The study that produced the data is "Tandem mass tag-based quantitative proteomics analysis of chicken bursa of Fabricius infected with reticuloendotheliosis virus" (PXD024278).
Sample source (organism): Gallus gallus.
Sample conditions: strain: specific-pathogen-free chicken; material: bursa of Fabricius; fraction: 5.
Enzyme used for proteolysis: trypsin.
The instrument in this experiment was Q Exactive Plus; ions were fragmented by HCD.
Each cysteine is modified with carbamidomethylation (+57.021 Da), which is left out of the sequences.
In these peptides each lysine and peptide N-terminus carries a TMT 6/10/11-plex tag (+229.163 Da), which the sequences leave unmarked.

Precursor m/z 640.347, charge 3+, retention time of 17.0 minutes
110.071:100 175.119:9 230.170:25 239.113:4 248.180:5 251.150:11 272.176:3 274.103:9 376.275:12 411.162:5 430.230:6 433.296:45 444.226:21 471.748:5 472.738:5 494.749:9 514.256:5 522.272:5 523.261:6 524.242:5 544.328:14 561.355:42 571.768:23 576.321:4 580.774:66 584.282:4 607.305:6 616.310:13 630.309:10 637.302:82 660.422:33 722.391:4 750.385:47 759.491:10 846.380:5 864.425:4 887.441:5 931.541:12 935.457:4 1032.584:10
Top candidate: YEDIHTGDVVQGK (confidence 99%)
Modified residues: only the fixed ones
Backbone bonds with an ion: 11 of 12
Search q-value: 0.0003
Protein: Protein RRP5 homolog (PDCD11, A0A8V0ZNQ3)
Protein positions: 480-492
Neutral mass: 1918.019 Da
Order not shown by the fragments: Y1-E2
Labelled peaks:
110.071 100 Imm-H
175.119 9 ?
230.170 25 whole tag
239.113 4 int HT
248.180 5 ?
251.150 11 int IH
272.176 3 ?
274.103 9 int TGD
376.275 12 y1
411.162 5 int HTGD
430.230 6 ?
433.296 45 y2
444.226 21 b5(2+)
471.748 5 ?
472.738 5 ?
494.749 9 b6(2+)
514.256 5 b7-H2O(2+)
522.272 5 b2
523.261 6 b7(2+)
524.242 5 ?
544.328 14 y3-NH3
561.355 42 y3
571.768 23 b8-H2O(2+)
576.321 4 y9-H2O(2+)
580.774 66 b8(2+)
584.282 4 ?
607.305 6 ?
616.310 13 ?
630.309 10 b9(2+)
637.302 82 b3
660.422 33 y4
722.391 4 a4
750.385 47 b4
759.491 10 y5
846.380 5 ?
864.425 4 ?
887.441 5 b5
931.541 12 y7
935.457 4 ?
1032.584 10 y8